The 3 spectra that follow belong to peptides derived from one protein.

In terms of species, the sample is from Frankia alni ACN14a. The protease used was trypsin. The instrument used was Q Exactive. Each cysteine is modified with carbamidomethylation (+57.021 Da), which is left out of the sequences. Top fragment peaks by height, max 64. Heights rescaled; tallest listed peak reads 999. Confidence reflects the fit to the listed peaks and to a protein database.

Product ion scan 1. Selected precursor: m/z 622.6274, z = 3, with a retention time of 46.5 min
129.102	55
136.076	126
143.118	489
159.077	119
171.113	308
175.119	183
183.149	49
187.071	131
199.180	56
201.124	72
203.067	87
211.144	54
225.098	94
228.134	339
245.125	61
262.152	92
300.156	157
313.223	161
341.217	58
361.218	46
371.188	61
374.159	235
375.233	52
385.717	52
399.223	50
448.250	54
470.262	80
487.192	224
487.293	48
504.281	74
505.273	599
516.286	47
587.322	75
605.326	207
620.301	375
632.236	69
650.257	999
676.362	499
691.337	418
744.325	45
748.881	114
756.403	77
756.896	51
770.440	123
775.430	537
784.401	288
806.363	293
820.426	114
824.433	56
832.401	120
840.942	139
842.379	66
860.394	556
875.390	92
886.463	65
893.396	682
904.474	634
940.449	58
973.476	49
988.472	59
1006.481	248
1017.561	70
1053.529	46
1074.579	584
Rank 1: HSFDYPLLSDADGSVSR 0.99
Assigned peaks: 650.257 -> b5; 893.396 -> y9; 505.273 -> y5; 860.394 -> b7; 691.337 -> y7; 620.301 -> y6; 806.363 -> y8; 1006.481 -> y10; 374.159 -> b6++; 487.192 -> b4; 175.119 -> y1; 187.071 -> int(DA); 136.076 -> imm(Y); 832.401 -> a7; 159.077 -> int(DA-CO); 225.098 -> b2; 262.152 -> y2; 875.390 -> y9-H2O; 203.067 -> int(SD); 201.124 -> int(LS); 842.379 -> b7-H2O; 245.125 -> y2-NH3; 988.472 -> y10-H2O; 448.250 -> y4; 211.144 -> int(PL); 973.476 -> b8; 183.149 -> int(PL-CO); 487.293 -> int(YPLL); 361.218 -> y3; 744.325 -> b14-H2O++

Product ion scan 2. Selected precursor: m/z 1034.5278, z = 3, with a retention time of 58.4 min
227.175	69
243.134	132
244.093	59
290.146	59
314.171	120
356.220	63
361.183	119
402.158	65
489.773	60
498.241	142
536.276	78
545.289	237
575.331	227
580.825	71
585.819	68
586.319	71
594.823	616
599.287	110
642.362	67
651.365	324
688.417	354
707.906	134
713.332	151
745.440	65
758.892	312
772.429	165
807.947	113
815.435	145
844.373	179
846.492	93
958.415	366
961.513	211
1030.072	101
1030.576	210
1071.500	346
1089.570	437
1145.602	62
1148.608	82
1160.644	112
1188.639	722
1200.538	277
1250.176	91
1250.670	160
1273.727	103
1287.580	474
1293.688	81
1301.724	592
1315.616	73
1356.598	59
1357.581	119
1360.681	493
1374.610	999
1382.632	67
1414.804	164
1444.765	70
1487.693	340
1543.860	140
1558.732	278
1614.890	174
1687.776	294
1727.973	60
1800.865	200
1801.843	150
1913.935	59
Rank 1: RATFVIGTDQVIIEAISSELNMNTHADR 0.99
Assigned peaks: 1374.610 -> y12; 1188.639 -> b11; 594.823 -> b11++; 1301.724 -> b12; 1287.580 -> y11; 1089.570 -> b10; 958.415 -> y8; 688.417 -> b6; 1071.500 -> y9; 1487.693 -> y13; 651.365 -> b12++; 1687.776 -> y15; 1558.732 -> y14; 1200.538 -> y10; 545.289 -> b10++; 575.331 -> b5; 961.513 -> b9; 1800.865 -> y16; 844.373 -> y7; 1614.890 -> b15; 772.429 -> b14++; 1414.804 -> b13; 713.332 -> y6; 498.241 -> y4; 1543.860 -> b14; 707.906 -> b13++; 243.134 -> int(IE); 314.171 -> int(IEA); 1357.581 -> y12-NH3; 361.183 -> y3; 807.947 -> b15++; 1160.644 -> a11; 599.287 -> y5; 1273.727 -> a12; 846.492 -> b8; 586.319 -> b11-H2O++ isotope; 227.175 -> int(II); 585.819 -> b11-H2O++; 642.362 -> b12-H2O++; 745.440 -> b7; 356.220 -> int(IIE); 1727.973 -> b16; 290.146 -> y2; 244.093 -> int(DQ); 1913.935 -> y17; 1356.598 -> y12-H2O

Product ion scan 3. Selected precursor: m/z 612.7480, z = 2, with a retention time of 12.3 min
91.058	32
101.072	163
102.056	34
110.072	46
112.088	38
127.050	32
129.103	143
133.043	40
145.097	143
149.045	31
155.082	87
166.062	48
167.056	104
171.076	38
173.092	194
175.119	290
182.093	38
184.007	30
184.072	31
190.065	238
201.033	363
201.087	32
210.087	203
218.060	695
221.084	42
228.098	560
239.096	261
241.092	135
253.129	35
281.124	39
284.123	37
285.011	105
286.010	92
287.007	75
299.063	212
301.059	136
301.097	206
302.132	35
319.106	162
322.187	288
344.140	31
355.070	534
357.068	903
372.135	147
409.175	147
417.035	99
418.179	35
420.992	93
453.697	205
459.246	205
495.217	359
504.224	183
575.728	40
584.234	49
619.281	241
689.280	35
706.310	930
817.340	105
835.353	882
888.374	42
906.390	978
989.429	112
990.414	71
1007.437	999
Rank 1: GCTAESCHFR 0.99
Assigned peaks: 1007.437 -> y8; 906.390 -> y7; 706.310 -> y5; 835.353 -> y6; 218.060 -> b2; 495.217 -> y8-H2O++; 175.119 -> y1; 322.187 -> y2; 619.281 -> y4; 190.065 -> a2; 301.097 -> b3-H2O; 459.246 -> y3; 453.697 -> y7++; 173.092 -> int(TA); 504.224 -> y8++; 319.106 -> b3; 409.175 -> y6-H2O++; 372.135 -> b4-H2O; 145.097 -> int(TA-CO); 989.429 -> y8-H2O; 817.340 -> y6-H2O; 155.082 -> int(TA-H2O); 990.414 -> y8-NH3; 584.234 -> y9++; 110.072 -> imm(H); 888.374 -> y7-H2O; 575.728 -> y9-NH3++; 133.043 -> imm(C(cam)); 112.088 -> imm(R-NH3); 284.123 -> int(TAE-H2O); 302.132 -> int(TAE); 418.179 -> y6++; 689.280 -> y5-NH3; 102.056 -> imm(E); 201.087 -> int(AE)

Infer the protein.
thioredoxin-dependent peroxiredoxin (bcp, Q0RHE5).

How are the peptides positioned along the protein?
GCTAESCHFR (56-65), HSFDYPLLSDADGSVSR (96-112), RATFVIGTDQVIIEAISSELNMNTHADR (127-154).

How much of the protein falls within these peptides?
They cover 34% of the protein, 55 of its 161 residues.